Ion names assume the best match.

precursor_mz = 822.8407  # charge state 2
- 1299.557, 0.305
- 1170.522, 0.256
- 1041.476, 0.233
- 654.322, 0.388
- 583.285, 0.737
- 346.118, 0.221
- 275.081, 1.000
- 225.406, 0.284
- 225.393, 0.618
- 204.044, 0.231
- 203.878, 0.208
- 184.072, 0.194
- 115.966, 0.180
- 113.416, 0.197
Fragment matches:
583.285  y5
654.322  y6 +A
1041.476  y9 +NC(+57.02)L
1170.522  y10 +E
1299.557  y11 +E
204.044  b1 +(+43.01)-C(+57.02)
275.081  b2 +A
346.118  b3 +A
Rank 1: (+43.01)-C(+57.02)AAEENC(+57.02)LASSAYR, probability 90%
Formula: C64H101N21O26S2
Intensity explained: 67%
Bonds covered: 7 of 13
Organism: Mus musculus
Precursor neutral mass: 1643.667 Da
Order not fixed by the main ion series: N6-L8, S10-R14

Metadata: The specimen is from Mus musculus. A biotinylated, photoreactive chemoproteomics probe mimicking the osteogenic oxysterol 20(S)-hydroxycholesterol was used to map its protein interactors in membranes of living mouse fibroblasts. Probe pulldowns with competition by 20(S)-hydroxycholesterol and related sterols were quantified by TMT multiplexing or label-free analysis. Sample conditions: strain: NIH3T3; material: cell lysate; extract: biotinylated 20(S)-hydroxycholesterol probe pulldown. Protease for the digest: trypsin. Fragmentation was carried out by HCD.